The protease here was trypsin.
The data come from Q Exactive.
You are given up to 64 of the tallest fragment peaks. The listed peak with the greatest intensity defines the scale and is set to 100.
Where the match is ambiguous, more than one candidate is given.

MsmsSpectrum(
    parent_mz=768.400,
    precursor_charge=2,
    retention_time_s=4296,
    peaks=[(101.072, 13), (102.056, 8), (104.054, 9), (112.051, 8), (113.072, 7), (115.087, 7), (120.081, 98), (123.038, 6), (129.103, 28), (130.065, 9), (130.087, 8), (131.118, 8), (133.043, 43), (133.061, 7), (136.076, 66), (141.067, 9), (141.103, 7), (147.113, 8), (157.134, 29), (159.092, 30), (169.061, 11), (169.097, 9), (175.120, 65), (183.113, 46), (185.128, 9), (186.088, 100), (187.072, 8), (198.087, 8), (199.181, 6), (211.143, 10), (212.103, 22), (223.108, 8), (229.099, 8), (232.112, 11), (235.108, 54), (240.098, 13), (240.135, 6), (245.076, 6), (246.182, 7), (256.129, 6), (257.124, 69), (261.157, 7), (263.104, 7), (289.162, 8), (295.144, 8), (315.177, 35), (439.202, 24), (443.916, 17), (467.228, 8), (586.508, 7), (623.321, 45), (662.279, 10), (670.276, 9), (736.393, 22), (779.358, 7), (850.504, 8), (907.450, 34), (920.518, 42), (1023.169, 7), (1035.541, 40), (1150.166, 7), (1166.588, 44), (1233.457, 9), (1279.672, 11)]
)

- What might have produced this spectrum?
  1. NAALMDALIGVYER: 0.99

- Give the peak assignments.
  175.120	y1
467.228	y3
623.321	y5
736.393	y6
920.518	y8
1035.541	y9
1166.588	y10
1279.672	y11
186.088	b2
257.124	b3
169.061	b2-NH3
240.098	b3-NH3
670.276	b7-NH3
157.134	int. AL-CO
185.128	int. AL
187.072	int. DA
102.056	imm. E
104.054	imm. M
136.076	imm. Y

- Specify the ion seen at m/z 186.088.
  The ion b2 gives the peak at m/z 186.088; it corresponds to the first 2 residues (NA), charge 1+.

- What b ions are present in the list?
  b2 and b3.

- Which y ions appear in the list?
  y1, y3, y5, y6, y8, y9, y10 and y11.

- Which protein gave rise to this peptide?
  Glucose-6-phosphate isomerase (pgi, A0A1H9EF48, Treponema bryantii), residues 314 to 327 (not unique: other genes encoding it, 1).